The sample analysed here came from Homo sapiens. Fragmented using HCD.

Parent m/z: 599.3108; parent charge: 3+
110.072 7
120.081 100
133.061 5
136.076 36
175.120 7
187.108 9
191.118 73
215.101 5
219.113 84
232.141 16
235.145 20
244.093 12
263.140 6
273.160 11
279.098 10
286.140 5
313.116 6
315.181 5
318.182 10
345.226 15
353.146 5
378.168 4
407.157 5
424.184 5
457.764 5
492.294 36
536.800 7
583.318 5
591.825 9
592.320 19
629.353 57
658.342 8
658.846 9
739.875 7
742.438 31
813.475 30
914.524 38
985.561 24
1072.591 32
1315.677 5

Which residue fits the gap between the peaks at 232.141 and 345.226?
The gap equals 113.085 and corresponds to leucine or isoleucine (L/I), which has a residue mass of 113.084.

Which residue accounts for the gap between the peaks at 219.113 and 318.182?
The interval measures 99.069 and matches valine (V), residue mass 99.068.

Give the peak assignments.
mz,ion
175.12,y1 +R
232.14,y2 +G
345.23,y3 +L
492.29,y4 +F
629.35,y5 +H
315.18,y5^2+
742.44,y6 +L
813.48,y7 +A
914.52,y8 +T
457.76,y8^2+
985.56,y9 +A
1072.59,y10 +S
536.80,y10^2+
1315.68,y12 +DQ
658.34,y12^2+
739.88,y13^2+ +Y
219.11,b2 +FA
318.18,b3 +V
591.83,y11-H2O^2+
592.32,y11-NH3^2+
191.12,a2
235.15,internal-VY-CO
244.09,internal-DQ
263.14,internal-VY
279.10,internal-YD
378.17,internal-VYD
407.16,internal-YDQ
110.07,Imm-H
120.08,Imm-F
136.08,Imm-Y
658.85,y12^2+ isotope

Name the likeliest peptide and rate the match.
1. FAVYDQSATALHFLGR | very strong, 99%

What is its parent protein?
Angiotensinogen (AGT, P01019), residues 453 to 468.

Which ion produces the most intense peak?
It is Imm-F at m/z 120.081: the immonium ion of phenylalanine.

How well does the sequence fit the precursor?
The theoretical m/z is 599.3090, which gives an error of +2.9 ppm.

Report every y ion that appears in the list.
y1, y2, y3, y4, y5, y6, y7, y8, y9, y10, y12 and y13.